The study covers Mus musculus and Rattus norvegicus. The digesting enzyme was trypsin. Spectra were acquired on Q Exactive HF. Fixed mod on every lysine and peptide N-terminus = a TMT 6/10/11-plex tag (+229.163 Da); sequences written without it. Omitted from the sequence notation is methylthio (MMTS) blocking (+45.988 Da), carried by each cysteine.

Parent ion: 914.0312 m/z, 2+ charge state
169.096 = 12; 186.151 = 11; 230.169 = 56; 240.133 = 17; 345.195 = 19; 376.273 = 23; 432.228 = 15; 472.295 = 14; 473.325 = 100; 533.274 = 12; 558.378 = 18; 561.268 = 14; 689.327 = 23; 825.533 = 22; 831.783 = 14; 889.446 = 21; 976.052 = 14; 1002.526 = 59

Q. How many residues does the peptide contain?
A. The peptide is 13 residues long.

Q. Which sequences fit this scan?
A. DSEQTVIPAAIPK (0.99)

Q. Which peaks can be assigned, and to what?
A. y2 473.325 | b7 1002.526 | intact tag 230.169 | y1 376.273 | b4 689.327 | y6 825.533 | b6 889.446 | b1 345.195 | internal-PAA 240.133 | b2 432.228 | b3 561.268 | a3 533.274 | internal-PA 169.096

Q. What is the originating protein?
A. Serine/threonine-protein kinase WNK1 (Wnk1, Q9JIH7, Rattus norvegicus), residues 1727 to 1739; it is shared, with other genes numbering 1.